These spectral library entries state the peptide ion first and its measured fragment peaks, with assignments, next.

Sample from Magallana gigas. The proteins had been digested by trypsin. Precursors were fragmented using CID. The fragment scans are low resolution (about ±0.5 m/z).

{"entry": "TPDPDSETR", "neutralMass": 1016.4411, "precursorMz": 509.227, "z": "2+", "mz": [199.2,213.1,276.3,314.3,352.9,409.0,410.3,411.0,443.5,458.7,459.4,468.3,474.4,477.5,479.5,482.6,487.5,489.9,491.2,492.1,493.7,494.6,496.9,497.7,499.6,500.4,554.4,555.3,586.8,607.3,625.8,626.4,630.9,675.5,704.4,705.4,724.2,742.3,819.3,820.3], "intensity": [0.09,0.14,0.22,0.22,0.13,0.10,0.23,0.12,0.09,0.45,0.17,0.13,0.63,0.22,0.07,0.08,0.11,0.22,0.25,0.27,0.10,0.19,0.19,0.15,0.26,1.00,0.15,0.10,0.09,0.11,0.11,0.07,0.17,0.08,0.81,0.22,0.09,0.12,0.29,0.11], "annotation": ["b2","","y2","b3","y6²⁺","","y7²⁺","","","y8²⁺","","","","","","","","","","y4","","","","","","parent-H2O²⁺","","","","y5","","","","","y6","y6 iso1","","b7","y7","y7 iso1"]}
Certainty: 99%

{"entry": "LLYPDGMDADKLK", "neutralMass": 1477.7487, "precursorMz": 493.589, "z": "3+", "mz": [199.2,227.2,233.2,249.1,261.2,267.1,345.3,347.3,356.2,390.3,418.3,429.5,439.3,443.5,460.4,465.2,475.3,476.2,481.8,484.1,484.8,486.3,545.4,559.2,576.4,600.9,608.1,608.9,610.0,610.9,617.9,625.7,626.9,627.9,639.4,651.9,666.6,668.0,683.5,744.4], "intensity": [0.06,0.07,0.04,0.01,0.01,0.02,0.01,0.02,0.01,0.02,0.02,0.03,0.02,0.03,0.01,0.01,0.02,0.01,0.01,0.05,0.04,0.01,0.15,0.01,0.01,0.01,0.03,0.01,0.27,0.02,0.04,0.09,1.00,0.03,0.02,0.01,0.06,0.01,0.08,0.02], "annotation": ["a2","b2","","","","","","","","","y11³⁺","","","","","","","","","","","","y10²⁺","","","","","","b11²⁺","","y11-H2O²⁺","","y11²⁺","","","","","","y12²⁺",""]}
Certainty: 99%

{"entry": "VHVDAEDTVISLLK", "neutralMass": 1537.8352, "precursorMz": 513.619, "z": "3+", "mz": [191.1,219.1,434.2,451.6,460.6,469.6,474.8,483.8,485.2,486.6,489.3,494.6,495.3,496.2,498.4,501.0,501.9,503.6,504.5,505.5,506.8,540.4,544.7,573.4,574.5,593.5,602.2,604.7,605.4,631.3,642.1,643.0,650.7,651.5,656.6,659.7,660.6,661.6,672.5,696.9], "intensity": [0.12,0.16,0.12,0.09,0.19,0.07,0.45,0.41,0.07,0.10,0.13,0.09,0.18,0.11,0.12,0.23,0.19,0.11,0.21,0.08,0.07,0.15,0.11,0.51,0.11,0.09,0.10,0.29,0.10,0.07,0.09,0.11,0.37,0.33,0.07,1.00,0.59,0.60,0.08,0.11], "annotation": ["","","","","y4","","b9-H2O²⁺ or y13-H2O³⁺","b9²⁺","","","","","","","","","","","b5-H2O","b5-H2O iso1","","b10²⁺","","y5","y5 iso1","","","","","","","","","","","","","","y6",""]}
Certainty: 99%

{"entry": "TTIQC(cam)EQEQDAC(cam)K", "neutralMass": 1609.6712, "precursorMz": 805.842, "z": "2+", "mz": [307.2,371.2,378.3,493.3,621.3,639.2,639.9,648.4,676.4,677.4,696.1,704.9,733.4,741.5,742.5,748.0,750.3,753.5,770.4,771.4,774.7,778.6,779.5,784.1,787.4,788.5,789.4,796.6,797.5,861.4,878.4,990.5,1007.4,1118.5,1167.4,1168.4,1233.4,1278.5,1295.6,1296.5], "intensity": [0.05,0.12,0.06,0.17,0.13,0.08,0.10,0.22,0.36,0.11,0.05,0.42,0.07,0.05,0.05,0.05,0.13,0.04,0.07,0.05,0.05,0.05,0.05,0.06,1.00,0.92,0.16,0.32,0.17,0.07,0.13,0.07,0.11,0.06,0.21,0.12,0.05,0.05,0.08,0.07], "annotation": ["y2","","y3","y4","y5","y10-H2O²⁺","","y10²⁺","","","","y11²⁺","b6","","","","y6","","","","","","","","","","","parent-H2O²⁺","","","y7","b8","y8","b9","y9","y9 iso1","b10","y10-NH3","y10","y10 iso1"]}
Certainty: 99%